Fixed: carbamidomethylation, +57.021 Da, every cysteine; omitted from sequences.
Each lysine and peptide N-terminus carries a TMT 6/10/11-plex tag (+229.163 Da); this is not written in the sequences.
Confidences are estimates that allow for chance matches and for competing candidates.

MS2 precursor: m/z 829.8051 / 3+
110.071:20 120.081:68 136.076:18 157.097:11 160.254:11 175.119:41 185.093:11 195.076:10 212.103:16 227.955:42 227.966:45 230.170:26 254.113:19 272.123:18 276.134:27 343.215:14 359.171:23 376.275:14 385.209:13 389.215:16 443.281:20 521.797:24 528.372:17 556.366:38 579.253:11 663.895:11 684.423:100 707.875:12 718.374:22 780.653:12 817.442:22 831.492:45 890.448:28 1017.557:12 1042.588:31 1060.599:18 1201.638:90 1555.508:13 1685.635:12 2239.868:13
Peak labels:
mz,ion
120.081,immonium F
157.097,int PS-CO
175.119,y1
185.093,int PS
230.170,intact tag
254.113,int PSS-H2O
272.123,int PSS
276.134,int QF
385.209,int IPSS
389.215,y3
443.281,b2
528.372,a3
556.366,b3
684.423,b4
718.374,y6
817.442,y7
831.492,b5
1017.557,y9
1042.588,b7-H2O
1060.599,b7
1201.638,y11
Best hit: VNIQFQTLIPSSLVSLEVDR
ID confidence: 99%
Formula: C109[13C]4H188N27[15N]O34 | Monoisotopic mass: 2486.3947 Da | Precursor mass error: -0.5 ppm | Share of listed intensity explained: 66% | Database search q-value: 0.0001 | Protein match: Nuclear pore complex protein Nup88 (mbo, Q9GYU8) | Position in protein: 62-81 | Protein's organism: Drosophila melanogaster | Precursor neutral mass: 2486.393 Da | Residues whose order the peaks leave open: V1-N2, Q6-T7, P10-S11, S12-L13, S15-E17, V18-D19

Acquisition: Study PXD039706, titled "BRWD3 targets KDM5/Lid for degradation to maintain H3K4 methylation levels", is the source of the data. The sample comes from Drosophila melanogaster. Experimental condition: material: embryos; time: 18-24 h after egg laying; extract: anti-HA immunoprecipitation; mixed conditions: BRWD3-HA IP and Oregon-R control IP, 3 replicates each. Proteolytic enzyme: trypsin. Recorded with HCD fragmentation (instrument: Orbitrap Fusion).